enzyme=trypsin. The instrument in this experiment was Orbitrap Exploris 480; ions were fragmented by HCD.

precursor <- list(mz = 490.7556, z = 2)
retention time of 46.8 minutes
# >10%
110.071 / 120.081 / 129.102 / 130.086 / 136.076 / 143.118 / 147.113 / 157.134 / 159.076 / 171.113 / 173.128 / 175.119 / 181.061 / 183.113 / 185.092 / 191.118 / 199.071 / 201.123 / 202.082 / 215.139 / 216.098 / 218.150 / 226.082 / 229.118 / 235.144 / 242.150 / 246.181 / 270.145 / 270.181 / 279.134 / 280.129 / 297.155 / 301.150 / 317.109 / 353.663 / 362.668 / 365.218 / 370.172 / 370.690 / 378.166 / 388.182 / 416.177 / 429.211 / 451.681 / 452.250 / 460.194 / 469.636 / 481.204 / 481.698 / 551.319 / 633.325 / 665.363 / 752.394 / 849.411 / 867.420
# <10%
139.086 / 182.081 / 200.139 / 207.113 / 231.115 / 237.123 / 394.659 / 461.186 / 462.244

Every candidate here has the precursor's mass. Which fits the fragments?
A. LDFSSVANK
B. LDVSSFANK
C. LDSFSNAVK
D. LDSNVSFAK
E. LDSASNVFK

D, which is LDSNVSFAK. Count the b and y ions that match: 4 for A, 4 for B, 6 for C, 9 for D and 5 for E.

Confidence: near certain
Assignments: 120.081 (imm. F), 129.102 (y1-18), 130.086 (y1-17), 147.113 (y1), 200.139 (y2-18), 201.123 (a2), 202.082 (int(SN)), 218.150 (y2), 229.118 (b2), 301.150 (int(SNV)), 317.109 (int(DSN)), 365.218 (y3), 388.182 (int(SNVS)), 416.177 (int(DSNV)), 452.250 (y4), 551.319 (y5), 665.363 (y6), 752.394 (y7), 849.411 (y8-18), 867.420 (y8)